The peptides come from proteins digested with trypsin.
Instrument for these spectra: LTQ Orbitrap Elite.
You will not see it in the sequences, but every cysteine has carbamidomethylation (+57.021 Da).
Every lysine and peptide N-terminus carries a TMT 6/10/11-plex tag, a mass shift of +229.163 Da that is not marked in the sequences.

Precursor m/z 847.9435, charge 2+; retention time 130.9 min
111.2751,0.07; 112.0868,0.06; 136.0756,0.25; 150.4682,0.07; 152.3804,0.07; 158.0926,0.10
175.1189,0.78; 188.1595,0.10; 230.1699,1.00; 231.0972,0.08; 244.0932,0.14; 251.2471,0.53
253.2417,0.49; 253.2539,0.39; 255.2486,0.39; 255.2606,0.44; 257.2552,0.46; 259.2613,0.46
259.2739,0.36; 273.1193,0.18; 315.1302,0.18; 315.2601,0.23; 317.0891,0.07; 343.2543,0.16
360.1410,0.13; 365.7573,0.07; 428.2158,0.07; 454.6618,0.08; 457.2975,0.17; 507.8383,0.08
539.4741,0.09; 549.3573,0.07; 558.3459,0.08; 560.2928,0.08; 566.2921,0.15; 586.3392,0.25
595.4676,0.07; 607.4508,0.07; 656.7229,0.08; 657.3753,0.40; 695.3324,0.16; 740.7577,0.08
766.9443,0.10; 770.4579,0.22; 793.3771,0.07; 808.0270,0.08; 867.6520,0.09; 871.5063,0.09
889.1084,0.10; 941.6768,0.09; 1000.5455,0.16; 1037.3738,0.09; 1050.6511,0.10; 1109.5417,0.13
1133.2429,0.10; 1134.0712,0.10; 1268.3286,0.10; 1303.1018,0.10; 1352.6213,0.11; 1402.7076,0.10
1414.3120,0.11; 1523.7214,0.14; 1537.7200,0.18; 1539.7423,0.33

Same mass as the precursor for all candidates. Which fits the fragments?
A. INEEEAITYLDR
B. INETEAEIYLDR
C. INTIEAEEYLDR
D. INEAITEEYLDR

Answer D: INEAITEEYLDR. Totals of matched b and y ions: 7 for A, 7 for B, 9 for C and 12 for D.

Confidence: high
Identified fragments: 112.09 immonium R-NH3 | 136.08 immonium Y | 158.09 y1-NH3 | 175.12 y1 | 230.17 tag ion | 273.12 y2-NH3 | 315.13 internal NEA | 315.26 a1 | 343.25 b1 | 360.14 internal TEE | 428.22 internal NEAI | 457.30 b2 | 558.35 a3 | 566.29 y4 | 586.34 b3 | 657.38 b4 | 695.33 y5 | 770.46 b5 | 871.51 b6 | 1000.55 b7 | 1109.54 y9 | 1352.62 y11